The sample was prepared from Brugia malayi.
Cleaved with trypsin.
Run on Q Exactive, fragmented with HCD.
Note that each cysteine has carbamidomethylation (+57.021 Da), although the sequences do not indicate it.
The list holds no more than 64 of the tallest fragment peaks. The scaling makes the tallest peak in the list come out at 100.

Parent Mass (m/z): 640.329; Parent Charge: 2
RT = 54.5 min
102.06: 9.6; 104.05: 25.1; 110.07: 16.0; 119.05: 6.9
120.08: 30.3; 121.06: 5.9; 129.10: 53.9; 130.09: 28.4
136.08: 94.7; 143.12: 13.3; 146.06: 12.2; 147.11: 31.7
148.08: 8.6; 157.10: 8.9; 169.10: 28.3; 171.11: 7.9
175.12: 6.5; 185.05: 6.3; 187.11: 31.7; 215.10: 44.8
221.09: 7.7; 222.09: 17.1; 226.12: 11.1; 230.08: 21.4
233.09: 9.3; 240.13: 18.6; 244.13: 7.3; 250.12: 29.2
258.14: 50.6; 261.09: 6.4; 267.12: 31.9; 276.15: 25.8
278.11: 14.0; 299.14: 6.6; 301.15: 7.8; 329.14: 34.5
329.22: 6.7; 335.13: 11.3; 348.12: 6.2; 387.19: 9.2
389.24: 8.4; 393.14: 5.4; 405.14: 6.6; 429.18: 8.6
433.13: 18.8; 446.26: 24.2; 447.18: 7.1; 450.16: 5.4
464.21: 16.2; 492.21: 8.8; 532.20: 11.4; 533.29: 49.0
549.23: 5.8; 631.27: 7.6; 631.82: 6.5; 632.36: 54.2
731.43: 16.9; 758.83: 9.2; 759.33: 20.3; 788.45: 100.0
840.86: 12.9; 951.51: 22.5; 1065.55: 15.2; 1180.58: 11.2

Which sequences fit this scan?
1) VDNYGVVSGLEK [99%]

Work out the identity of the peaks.
ion	m/z
immonium E	102.06
y1-H2O	129.10
y1-NH3	130.09
immonium Y	136.08
GL-CO internal	143.12
y1	147.11
GV internal	157.10
GL internal	171.11
a2	187.11
b2	215.10
YG internal	221.09
VSG-H2O internal	226.12
DN internal	230.08
VSG internal	244.13
NY-CO internal	250.12
y2-H2O	258.14
y2	276.15
NY internal	278.11
a3	301.15
b3	329.14
NYG internal	335.13
SGLE internal	387.19
y3	389.24
DNY internal	393.14
y4	446.26
DNYG internal	450.16
a4	464.21
b4	492.21
b5-NH3	532.20
y5	533.29
b5	549.23
b6-NH3	631.27
p-NH3++	631.82
y6	632.36
y7	731.43
y8	788.45
y9	951.51
y10	1065.55
y11	1180.58

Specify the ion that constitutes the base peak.
That peak, m/z 788.45, is y8: the last 8 residues (GVVSGLEK), charge 1+.